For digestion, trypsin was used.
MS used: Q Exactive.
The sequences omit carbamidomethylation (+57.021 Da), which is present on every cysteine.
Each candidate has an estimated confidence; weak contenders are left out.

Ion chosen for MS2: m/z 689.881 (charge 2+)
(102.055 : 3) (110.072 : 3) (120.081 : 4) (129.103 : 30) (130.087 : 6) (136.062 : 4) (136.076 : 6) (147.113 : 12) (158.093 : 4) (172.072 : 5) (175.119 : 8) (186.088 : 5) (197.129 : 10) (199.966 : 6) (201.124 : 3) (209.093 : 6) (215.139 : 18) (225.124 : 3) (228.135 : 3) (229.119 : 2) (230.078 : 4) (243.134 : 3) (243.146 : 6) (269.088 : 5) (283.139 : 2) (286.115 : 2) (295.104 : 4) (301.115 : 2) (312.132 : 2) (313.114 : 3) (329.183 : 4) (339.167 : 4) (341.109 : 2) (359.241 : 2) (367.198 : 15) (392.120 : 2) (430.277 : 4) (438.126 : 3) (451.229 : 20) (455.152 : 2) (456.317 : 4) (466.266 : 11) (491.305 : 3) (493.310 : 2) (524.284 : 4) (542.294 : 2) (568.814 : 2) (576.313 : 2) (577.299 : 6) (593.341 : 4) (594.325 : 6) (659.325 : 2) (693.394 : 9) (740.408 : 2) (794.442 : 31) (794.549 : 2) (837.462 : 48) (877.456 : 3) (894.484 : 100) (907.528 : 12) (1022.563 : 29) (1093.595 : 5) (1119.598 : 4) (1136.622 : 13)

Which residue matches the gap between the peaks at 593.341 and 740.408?
The spacing of 147.067 matches phenylalanine (F), whose residue mass is 147.068.

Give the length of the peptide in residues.
Length: 12 residues.

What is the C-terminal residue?
Arginine (R).

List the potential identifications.
EINKGPFYAALR (prob. 99%)

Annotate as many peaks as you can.
102.055 (a1); 120.081 (immonium F); 136.076 (immonium Y); 158.093 (y1-17); 175.119 (y1); 215.139 (a2); 225.124 (b2-18); 228.135 (int(IN)); 243.134 (b2); 243.146 (int(NK)); 329.183 (a3); 339.167 (b3-18); 359.241 (y3); 430.277 (y4); 524.284 (b5-18); 542.294 (b5); 568.814 (y10(2+)); 576.313 (y5-17); 593.341 (y5); 740.408 (y6); 837.462 (y7); 877.456 (y8-17); 894.484 (y8); 1119.598 (y10-17); 1136.622 (y10)

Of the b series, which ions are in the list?
b2 and b5.